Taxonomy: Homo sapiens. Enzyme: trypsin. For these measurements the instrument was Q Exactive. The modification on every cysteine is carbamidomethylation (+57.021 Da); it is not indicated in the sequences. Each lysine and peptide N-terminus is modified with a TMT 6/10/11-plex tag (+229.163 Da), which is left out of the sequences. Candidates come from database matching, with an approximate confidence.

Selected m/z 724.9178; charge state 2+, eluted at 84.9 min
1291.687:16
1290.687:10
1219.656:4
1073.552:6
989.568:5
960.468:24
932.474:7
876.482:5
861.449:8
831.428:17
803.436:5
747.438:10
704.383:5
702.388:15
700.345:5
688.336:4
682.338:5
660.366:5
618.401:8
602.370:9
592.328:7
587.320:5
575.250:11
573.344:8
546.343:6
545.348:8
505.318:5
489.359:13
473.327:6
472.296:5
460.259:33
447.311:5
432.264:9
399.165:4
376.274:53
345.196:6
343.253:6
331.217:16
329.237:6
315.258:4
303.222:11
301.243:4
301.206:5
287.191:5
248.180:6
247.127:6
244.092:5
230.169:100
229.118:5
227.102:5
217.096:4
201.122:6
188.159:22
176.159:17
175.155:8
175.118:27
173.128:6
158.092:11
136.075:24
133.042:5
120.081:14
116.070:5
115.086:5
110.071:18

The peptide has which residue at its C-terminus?
Lysine [K].

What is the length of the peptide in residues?
Its length is 8 residues.

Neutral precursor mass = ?
1447.821 Da, obtained as 2 × (m/z − 1.00728).

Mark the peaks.
230.169	cleaved tag
303.222	a1
331.217	b1
376.274	y1
432.264	a2
460.259	b2
489.359	y2
545.348	a3
573.344	b3
618.401	y3
702.388	b4
747.438	y4
803.436	a5
831.428	b5
876.482	y5
932.474	a6
960.468	b6
989.568	y6
1073.552	b7

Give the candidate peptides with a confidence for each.
1. TEIEEELK: almost certain

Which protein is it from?
Bcl-2-like protein 13 (BCL2L13, Q9BXK5), residues 61 to 68.